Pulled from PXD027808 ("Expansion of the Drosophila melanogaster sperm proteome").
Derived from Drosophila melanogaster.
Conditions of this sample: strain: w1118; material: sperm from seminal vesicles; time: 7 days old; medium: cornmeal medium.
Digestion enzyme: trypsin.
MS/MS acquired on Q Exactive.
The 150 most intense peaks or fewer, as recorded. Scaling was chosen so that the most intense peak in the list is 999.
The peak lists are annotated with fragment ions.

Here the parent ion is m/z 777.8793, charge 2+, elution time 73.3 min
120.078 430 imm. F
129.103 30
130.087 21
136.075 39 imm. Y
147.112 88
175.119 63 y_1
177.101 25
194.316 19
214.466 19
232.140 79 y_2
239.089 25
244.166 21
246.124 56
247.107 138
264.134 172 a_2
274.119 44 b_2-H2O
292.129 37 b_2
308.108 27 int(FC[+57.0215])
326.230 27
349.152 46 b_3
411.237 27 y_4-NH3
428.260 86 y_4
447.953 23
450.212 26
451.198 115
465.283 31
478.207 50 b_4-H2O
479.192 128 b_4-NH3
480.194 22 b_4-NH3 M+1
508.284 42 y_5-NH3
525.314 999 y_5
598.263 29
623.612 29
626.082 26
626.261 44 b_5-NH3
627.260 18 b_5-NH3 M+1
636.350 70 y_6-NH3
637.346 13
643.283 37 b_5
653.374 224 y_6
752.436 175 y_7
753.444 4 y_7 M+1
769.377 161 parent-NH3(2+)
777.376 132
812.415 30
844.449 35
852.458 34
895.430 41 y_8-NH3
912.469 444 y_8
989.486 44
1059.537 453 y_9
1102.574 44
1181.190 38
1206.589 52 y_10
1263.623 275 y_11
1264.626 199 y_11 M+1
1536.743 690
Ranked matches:
1) QYGFFC[+57.0215]VQPPVGR [0.99]
Modified residues: carbamidomethylation on C6
Error: -0.6 ppm
Share of listed intensity explained: 71%
Observed mass: 1553.744 Da